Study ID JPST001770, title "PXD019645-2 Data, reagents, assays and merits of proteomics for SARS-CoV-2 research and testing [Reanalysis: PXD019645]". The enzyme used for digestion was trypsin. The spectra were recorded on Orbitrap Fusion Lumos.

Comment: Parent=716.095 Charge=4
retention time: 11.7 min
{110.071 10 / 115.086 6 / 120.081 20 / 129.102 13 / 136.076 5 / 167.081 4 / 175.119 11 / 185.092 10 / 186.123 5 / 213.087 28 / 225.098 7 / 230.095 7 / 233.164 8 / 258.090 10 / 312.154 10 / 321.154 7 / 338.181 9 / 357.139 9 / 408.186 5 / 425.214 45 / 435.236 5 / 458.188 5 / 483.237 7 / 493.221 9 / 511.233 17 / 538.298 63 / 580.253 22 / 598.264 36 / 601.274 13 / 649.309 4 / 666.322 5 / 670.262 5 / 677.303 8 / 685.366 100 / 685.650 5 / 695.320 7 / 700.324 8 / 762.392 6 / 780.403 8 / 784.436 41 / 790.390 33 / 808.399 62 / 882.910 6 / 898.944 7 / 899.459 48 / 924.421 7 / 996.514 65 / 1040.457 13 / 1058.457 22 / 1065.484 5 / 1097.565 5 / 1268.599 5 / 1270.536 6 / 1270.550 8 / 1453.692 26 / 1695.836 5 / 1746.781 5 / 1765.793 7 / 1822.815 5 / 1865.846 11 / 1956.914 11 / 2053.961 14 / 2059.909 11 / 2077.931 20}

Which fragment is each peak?
175.119 -> y1 | 338.181 -> y2 | 425.214 -> y3 | 538.298 -> y4 | 685.366 -> y5 | 784.436 -> y6 | 899.459 -> y7 | 996.514 -> y8 | 1097.565 -> y9 | 1453.692 -> y13 | 1695.836 -> y16 | 898.944 -> y17^2+ | 1956.914 -> y18 | 2053.961 -> y19 | 511.233 -> b4 | 598.264 -> b5 | 695.320 -> b6 | 808.399 -> b7 | 1065.484 -> b9 | 882.910 -> b17^2+ | 1865.846 -> b18 | 2077.931 -> b20 | 321.154 -> y2-NH3 | 408.186 -> y3-NH3 | 493.221 -> b4-H2O | 580.253 -> b5-H2O | 677.303 -> b6-H2O | 790.390 -> b7-H2O | 1746.781 -> b17-H2O | 924.421 -> b18-H2O^2+ | 2059.909 -> b20-H2O | 483.237 -> a4 | 780.403 -> a7 | 167.081 -> int. SP-H2O | 185.092 -> int. SP | 186.123 -> int. GK | 213.087 -> int. PD | 225.098 -> int. HS | 230.095 -> int. PC(cam)-CO | 258.090 -> int. PC(cam) | 312.154 -> int. PDV | 357.139 -> int. PSGD | 435.236 -> int. LHSP | 458.188 -> int. PSGDT | 601.274 -> int. PC(cam)TGGK | 110.071 -> Imm-H | 120.081 -> Imm-F | 136.076 -> Imm-Y

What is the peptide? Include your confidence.
EMLHSPLPC(cam)TGGKPSGDTPDVFISYR
Match probability: 99%

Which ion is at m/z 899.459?
At m/z 899.459: y7, corresponding to the last 7 residues (DVFISYR), charge 1+.

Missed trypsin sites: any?
Missed cleavages: none.

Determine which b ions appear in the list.
b4, b5, b6, b7, b9, b17, b18 and b20.